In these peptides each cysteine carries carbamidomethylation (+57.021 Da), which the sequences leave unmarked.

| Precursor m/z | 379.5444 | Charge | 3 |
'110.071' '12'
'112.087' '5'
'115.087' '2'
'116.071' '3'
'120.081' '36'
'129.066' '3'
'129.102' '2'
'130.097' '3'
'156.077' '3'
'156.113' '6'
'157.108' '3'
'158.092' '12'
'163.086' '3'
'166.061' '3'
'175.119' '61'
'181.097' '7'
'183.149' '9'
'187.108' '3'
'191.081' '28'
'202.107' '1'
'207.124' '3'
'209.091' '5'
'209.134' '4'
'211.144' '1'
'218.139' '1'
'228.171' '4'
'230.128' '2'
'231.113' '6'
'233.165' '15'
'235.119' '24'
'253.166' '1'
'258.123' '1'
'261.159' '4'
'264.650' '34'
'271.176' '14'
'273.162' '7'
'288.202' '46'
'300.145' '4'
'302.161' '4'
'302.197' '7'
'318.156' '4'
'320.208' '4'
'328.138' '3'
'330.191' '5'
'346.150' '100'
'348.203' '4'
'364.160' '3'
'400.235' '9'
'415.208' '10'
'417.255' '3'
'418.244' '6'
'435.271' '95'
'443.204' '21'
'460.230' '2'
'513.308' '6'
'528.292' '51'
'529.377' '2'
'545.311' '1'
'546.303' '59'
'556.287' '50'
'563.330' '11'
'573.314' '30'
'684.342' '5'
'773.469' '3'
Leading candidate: EPHPLQFLR - confident, 99%
PTMs: none
Molecular formula: C53H81N15O13
Calculated monoisotopic mass: 1135.6138 Da
Cleavages seen: 6 of 8
Source protein: Elongator complex protein 6 (ELP6, Q0PNE2)
Taxon: Homo sapiens
Measured neutral mass: 1135.611 Da
Fragment ions:
'110.071' '12' "Imm-H"
'112.087' '5' "Imm-R-NH3"
'115.087' '2' "n/a"
'116.071' '3' "n/a"
'120.081' '36' "Imm-F"
'129.066' '3' "n/a"
'129.102' '2' "n/a"
'130.097' '3' "n/a"
'156.077' '3' "n/a"
'156.113' '6' "n/a"
'157.108' '3' "y1-H2O"
'158.092' '12' "y1-NH3"
'163.086' '3' "n/a"
'166.061' '3' "n/a"
'175.119' '61' "y1"
'181.097' '7' "n/a"
'183.149' '9' "int PL-CO"
'187.108' '3' "n/a"
'191.081' '28' "n/a"
'202.107' '1' "n/a"
'207.124' '3' "int PH-CO"
'209.091' '5' "b2-H2O"
'209.134' '4' "n/a"
'211.144' '1' "int PL"
'218.139' '1' "y3^2+"
'228.171' '4' "n/a"
'230.128' '2' "n/a"
'231.113' '6' "b4^2+"
'233.165' '15' "int FL-CO"
'235.119' '24' "int PH"
'253.166' '1' "n/a"
'258.123' '1' "n/a"
'261.159' '4' "int FL"
'264.650' '34' "n/a"
'271.176' '14' "y2-NH3"
'273.162' '7' "n/a"
'288.202' '46' "y2"
'300.145' '4' "n/a"
'302.161' '4' "n/a"
'302.197' '7' "n/a"
'318.156' '4' "n/a"
'320.208' '4' "n/a"
'328.138' '3' "n/a"
'330.191' '5' "n/a"
'346.150' '100' "b3-H2O"
'348.203' '4' "int HPL"
'364.160' '3' "b3"
'400.235' '9' "n/a"
'415.208' '10' "n/a"
'417.255' '3' "n/a"
'418.244' '6' "y3-NH3"
'435.271' '95' "y3"
'443.204' '21' "b4-H2O"
'460.230' '2' "n/a"
'513.308' '6' "n/a"
'528.292' '51' "n/a"
'529.377' '2' "n/a"
'545.311' '1' "n/a"
'546.303' '59' "y4-NH3"
'556.287' '50' "b5-H2O"
'563.330' '11' "y4"
'573.314' '30' "int PHPLQ"
'684.342' '5' "b6-H2O"
'773.469' '3' "y6"

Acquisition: organism=Homo sapiens. Peptides were produced with trypsin as the protease. The fragmentation method was HCD.